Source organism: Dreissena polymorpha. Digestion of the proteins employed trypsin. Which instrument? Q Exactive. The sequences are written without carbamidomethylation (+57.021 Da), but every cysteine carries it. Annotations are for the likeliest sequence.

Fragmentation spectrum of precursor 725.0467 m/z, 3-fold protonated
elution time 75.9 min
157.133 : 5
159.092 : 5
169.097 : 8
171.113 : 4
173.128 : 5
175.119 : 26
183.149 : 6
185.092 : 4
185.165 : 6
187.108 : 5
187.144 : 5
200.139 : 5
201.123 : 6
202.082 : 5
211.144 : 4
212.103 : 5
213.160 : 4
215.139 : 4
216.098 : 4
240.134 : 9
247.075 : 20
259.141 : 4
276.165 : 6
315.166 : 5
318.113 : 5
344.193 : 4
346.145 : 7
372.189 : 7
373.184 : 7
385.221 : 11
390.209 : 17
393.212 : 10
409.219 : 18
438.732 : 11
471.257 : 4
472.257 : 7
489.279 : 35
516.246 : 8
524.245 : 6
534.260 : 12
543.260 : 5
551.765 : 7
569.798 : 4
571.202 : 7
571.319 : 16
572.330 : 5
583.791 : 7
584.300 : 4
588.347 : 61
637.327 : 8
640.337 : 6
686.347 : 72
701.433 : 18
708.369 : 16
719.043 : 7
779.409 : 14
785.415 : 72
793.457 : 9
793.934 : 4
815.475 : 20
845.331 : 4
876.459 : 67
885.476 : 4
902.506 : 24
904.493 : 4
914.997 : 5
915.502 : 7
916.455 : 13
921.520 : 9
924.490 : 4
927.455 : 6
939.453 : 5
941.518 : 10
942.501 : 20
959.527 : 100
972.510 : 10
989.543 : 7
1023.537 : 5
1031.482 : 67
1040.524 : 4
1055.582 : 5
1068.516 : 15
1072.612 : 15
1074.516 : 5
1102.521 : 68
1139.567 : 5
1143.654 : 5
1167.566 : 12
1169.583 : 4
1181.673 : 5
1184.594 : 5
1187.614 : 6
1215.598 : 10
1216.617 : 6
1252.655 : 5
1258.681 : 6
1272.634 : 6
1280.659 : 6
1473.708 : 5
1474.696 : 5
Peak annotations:
ion	m/z
y1	175.119
y3	409.219
y4	524.245
y5	637.327
y6	708.369
y7	779.409
y7(2+)	390.209
y8	876.459
y8(2+)	438.732
y9	989.543
y14(2+)	793.457
y16(2+)	914.997
y17(2+)	972.510
b9(2+)	543.260
b10	1184.594
b2-H2O	212.103
b5-NH3	571.202
b8-NH3	939.453
b9-H2O(2+)	534.260
b10-NH3	1167.566
b10-H2O(2+)	583.791
b11-NH3	1280.659
b11-H2O(2+)	640.337
precursor-H2O(3+)	719.043
internal PAA	240.134
internal VRE	385.221
y16(2+) 13C	915.502
Match: QTDQDIVREVIPAAIDAYR (99%)
Precursor error: +0.4 ppm; Matched intensity: 25%; Bond coverage: 12 of 18; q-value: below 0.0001; Observed mass: 2172.118 Da